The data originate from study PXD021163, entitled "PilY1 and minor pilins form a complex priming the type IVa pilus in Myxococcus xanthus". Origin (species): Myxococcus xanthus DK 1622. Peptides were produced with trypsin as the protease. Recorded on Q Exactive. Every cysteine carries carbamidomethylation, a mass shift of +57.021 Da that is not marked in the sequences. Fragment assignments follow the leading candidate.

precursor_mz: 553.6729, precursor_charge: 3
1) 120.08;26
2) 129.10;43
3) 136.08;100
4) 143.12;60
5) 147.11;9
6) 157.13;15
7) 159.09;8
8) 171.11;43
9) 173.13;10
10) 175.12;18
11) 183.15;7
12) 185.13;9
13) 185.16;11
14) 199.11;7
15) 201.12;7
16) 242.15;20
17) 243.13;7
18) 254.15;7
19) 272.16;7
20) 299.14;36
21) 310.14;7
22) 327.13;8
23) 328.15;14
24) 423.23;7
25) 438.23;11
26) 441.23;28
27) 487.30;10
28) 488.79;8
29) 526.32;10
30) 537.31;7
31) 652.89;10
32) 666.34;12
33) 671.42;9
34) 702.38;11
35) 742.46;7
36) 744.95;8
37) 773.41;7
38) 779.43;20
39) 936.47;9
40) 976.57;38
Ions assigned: 175.12: y1+ +R, 487.30: y5+, 671.42: y7+ +AI, 742.46: y8+ +A, 976.57: y10+ +PH, 488.79: y10++, 652.89: y13++ +SIK, 744.95: y15++ +AL, 171.11: b2+ +AV, 242.15: b3+ +A, 143.12: a2+, 254.15: internal ALS-H2O, 272.16: internal ALS
Proposed sequence: AVALSIKPHAAIALAGR (almost certain)
Modified residues: none | Elemental formula: C75H131N23O19 | Calculated monoisotopic mass: 1657.9992 Da | Error: -1.4 ppm | Explained intensity: 36% | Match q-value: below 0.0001 | From protein: Type I phosphodiesterase/nucleotide pyrophosphatase family protein (MXAN_4457, Q1D3Z5) | Position in protein: 152-168 | Species: Myxococcus xanthus | Measured neutral mass: 1657.997 Da | Residues whose order the peaks leave open: A1-V2, S5-K7, P8-H9, A11-I12, A13-G16